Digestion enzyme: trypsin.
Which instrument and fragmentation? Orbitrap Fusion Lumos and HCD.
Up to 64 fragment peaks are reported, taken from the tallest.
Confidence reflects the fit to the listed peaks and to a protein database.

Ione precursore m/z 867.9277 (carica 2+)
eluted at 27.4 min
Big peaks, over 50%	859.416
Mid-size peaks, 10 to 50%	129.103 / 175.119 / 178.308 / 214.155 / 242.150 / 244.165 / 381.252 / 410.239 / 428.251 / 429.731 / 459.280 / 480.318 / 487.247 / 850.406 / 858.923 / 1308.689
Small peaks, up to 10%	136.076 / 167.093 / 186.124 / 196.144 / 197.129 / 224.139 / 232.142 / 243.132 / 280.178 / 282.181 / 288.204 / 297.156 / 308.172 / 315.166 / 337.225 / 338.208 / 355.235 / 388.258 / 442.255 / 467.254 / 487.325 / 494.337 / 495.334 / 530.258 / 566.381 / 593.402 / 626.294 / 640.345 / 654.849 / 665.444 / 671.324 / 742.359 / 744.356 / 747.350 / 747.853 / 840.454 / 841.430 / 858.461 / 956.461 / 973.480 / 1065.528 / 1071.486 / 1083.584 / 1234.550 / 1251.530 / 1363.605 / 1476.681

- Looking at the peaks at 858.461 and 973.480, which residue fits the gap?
  The difference is 115.019, which corresponds to aspartate (D), residue mass 115.027.

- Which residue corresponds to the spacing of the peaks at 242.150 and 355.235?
  Here the gap is 113.085, a match for leucine or isoleucine (L/I) with its residue mass of 113.084.

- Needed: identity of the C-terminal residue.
  Arginine (R).

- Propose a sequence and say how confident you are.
  QLLEYDDVANDQRR
Confidence: 0.99

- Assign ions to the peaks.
  y1: 175.119
y3: 459.280
y7: 858.461
y7^2: 429.731
y8: 973.480
y8^2: 487.247
y10^2: 626.294
y12^2: 747.350
b2: 242.150
b3: 355.235
y3-NH3: 442.255
y5-NH3: 671.324
y6-NH3: 742.359
y7-H2O: 840.454
y7-NH3: 841.430
y8-NH3: 956.461
y9-NH3: 1071.486
y10-NH3: 1234.550
y11-NH3: 1363.605
y12-NH3: 1476.681
b2-H2O: 224.139
b3-H2O: 337.225
b3-NH3: 338.208
b4-NH3: 467.254
b6-H2O: 744.356
a2: 214.155
p-H2O^2: 858.923
p-NH3^2: 859.416
imm Y: 136.076
y12^2 iso1: 747.853

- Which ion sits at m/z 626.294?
  At m/z 626.294 the ion is y10^2, which denotes the last 10 residues (YDDVANDQRR), charge 2+.

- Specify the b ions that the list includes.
  b2 and b3.

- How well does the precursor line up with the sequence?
  The theoretical m/z is 867.9239, which gives an error of +4.4 ppm.